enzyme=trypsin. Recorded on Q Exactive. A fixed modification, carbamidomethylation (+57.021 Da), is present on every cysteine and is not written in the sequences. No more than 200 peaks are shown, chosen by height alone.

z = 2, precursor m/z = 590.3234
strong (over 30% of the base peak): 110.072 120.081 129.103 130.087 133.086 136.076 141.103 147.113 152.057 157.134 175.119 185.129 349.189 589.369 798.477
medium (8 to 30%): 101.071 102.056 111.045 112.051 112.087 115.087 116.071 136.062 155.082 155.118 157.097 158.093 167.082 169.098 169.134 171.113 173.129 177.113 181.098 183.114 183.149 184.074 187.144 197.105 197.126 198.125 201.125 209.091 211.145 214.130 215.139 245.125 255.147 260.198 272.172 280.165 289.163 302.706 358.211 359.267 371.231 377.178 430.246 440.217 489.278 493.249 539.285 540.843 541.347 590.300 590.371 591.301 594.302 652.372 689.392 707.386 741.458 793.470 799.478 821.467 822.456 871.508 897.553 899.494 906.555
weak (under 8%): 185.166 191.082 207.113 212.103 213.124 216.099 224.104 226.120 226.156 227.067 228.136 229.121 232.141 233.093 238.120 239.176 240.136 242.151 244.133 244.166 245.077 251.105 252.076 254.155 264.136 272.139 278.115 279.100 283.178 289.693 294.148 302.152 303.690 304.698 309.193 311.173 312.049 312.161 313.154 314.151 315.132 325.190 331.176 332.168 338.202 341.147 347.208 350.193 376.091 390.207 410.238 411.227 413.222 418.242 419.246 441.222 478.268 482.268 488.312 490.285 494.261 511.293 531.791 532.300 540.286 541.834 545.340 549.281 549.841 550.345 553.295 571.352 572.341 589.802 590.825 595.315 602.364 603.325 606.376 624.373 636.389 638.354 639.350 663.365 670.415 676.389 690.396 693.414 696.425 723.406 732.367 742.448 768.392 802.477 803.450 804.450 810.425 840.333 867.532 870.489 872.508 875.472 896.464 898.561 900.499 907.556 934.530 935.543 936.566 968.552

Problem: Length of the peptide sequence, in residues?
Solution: 11 residues long.

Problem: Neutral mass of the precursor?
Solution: A neutral mass of 1178.632 Da follows from (m/z − 1.00728) × 2.

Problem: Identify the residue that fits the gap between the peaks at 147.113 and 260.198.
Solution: They sit 113.085 apart, and that matches leucine or isoleucine (L/I) (residue mass 113.084).

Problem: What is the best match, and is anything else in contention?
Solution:
1. AIVGAS(ph)LEVIK, probability 0.99

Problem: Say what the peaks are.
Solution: Imm-E at 102.056 | y1-H2O at 129.103 | y1-NH3 at 130.087 | y1 at 147.113 | a2 at 157.134 | b2 at 185.129 | VGA internal at 228.136 | y2 at 260.198 | y3 at 359.267 | y7-H3PO4^2+ at 371.231 | y8-NH3^2+ at 440.217 | y4 at 488.312 | y6-H3PO4 at 670.415 | b8-H3PO4 at 723.406 | y7-H3PO4 at 741.458 | y6 at 768.392 | y8-H3PO4 at 798.477 | y8-H3PO4 isotope at 799.478 | y8 at 896.464 | y9-H3PO4 at 897.553 | y9-H3PO4 isotope at 898.561

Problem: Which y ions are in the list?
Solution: y1, y2, y3, y4, y6 and y8.

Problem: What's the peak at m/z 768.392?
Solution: The signal at m/z 768.392 is annotated y6: the last 6 residues (SLEVIK), charge 1+.

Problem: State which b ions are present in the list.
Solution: b2.

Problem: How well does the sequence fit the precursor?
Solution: The mass error is +0.9 ppm, as the calculated m/z is 590.3229.